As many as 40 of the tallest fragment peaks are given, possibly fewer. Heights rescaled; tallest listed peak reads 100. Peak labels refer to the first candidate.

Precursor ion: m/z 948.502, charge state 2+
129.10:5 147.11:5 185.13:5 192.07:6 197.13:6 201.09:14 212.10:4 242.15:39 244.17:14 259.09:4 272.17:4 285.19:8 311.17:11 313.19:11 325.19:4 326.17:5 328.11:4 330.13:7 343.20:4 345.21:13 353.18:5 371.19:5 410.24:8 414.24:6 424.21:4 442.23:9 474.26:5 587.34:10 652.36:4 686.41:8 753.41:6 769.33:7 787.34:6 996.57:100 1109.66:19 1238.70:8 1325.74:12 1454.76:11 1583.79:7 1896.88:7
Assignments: y1 = 147.11, y2 = 244.17, y3 = 345.21, y4 = 474.26, y5 = 587.34, y6 = 686.41, y9 = 996.57, y10 = 1109.66, y11 = 1238.70, y12 = 1325.74, y13 = 1454.76, b3 = 242.15, b4 = 313.19, b5 = 442.23, b8 = 787.34, y1-H2O = 129.10, b5-H2O = 424.21, b8-H2O = 769.33, a4 = 285.19, a5 = 414.24, LA internal = 185.13, AE internal = 201.09, PN internal = 212.10, EE internal = 259.09, PNV internal = 311.17, IPN internal = 325.19, AEE internal = 330.13, GLAE internal = 371.19, PNVV internal = 410.24, PNVVLE internal = 652.36
Shortlist:
- AGLAEESQ[Deamidated]IPNVVLETPK	secure, 99%
Modifications: deamidation on Q8; Formula: C83H138N20O30; Theoretical neutral mass: 1894.9888 Da; Backbone bonds with an ion: 13 of 17; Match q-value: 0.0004; Species: Bacillus subtilis; Measured neutral mass: 1894.989 Da; Order not fixed by the main ion series: A1-L3, P10-V12

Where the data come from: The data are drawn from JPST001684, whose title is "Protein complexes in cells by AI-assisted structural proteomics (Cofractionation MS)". organism=Bacillus subtilis subsp. subtilis str. 168. Sample details: strain: 168. Proteins were digested with trypsin. Analysis was carried out on Q Exactive.